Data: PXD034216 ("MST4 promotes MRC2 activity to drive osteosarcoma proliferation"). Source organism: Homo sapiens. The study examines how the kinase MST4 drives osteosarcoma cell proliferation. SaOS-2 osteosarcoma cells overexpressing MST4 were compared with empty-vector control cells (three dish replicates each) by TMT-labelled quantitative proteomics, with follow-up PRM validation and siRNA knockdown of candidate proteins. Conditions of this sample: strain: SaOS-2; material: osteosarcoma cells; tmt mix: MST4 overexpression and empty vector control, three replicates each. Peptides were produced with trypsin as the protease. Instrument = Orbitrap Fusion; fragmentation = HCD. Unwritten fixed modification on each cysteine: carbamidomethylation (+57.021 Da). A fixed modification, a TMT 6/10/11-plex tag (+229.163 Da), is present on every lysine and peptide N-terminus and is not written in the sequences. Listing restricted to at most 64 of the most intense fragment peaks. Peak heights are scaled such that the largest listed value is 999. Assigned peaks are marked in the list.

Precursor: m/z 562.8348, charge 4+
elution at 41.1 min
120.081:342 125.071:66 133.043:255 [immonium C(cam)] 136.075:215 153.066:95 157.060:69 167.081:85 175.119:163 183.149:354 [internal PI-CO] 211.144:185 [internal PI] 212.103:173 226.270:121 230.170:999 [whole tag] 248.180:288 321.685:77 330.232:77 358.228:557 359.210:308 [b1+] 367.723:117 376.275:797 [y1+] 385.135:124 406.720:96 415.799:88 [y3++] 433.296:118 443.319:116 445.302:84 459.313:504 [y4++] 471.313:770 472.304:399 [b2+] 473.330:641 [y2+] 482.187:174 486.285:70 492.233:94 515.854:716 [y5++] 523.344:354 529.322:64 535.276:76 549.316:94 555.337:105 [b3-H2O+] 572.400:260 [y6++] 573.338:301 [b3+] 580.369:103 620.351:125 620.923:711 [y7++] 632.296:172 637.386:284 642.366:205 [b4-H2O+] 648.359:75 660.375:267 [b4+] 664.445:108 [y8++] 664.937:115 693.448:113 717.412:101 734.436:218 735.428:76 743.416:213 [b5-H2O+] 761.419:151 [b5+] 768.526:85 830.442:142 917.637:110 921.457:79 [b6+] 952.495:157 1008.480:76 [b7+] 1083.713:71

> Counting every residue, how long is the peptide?
Residues: 14.

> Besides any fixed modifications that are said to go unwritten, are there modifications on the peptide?
No, there is none to report.

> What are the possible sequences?
- ELTSTCSPIISKPK: 0.99

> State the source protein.
Heat shock 70 kDa protein 4 (HSPA4, P34932), residues 774 to 787.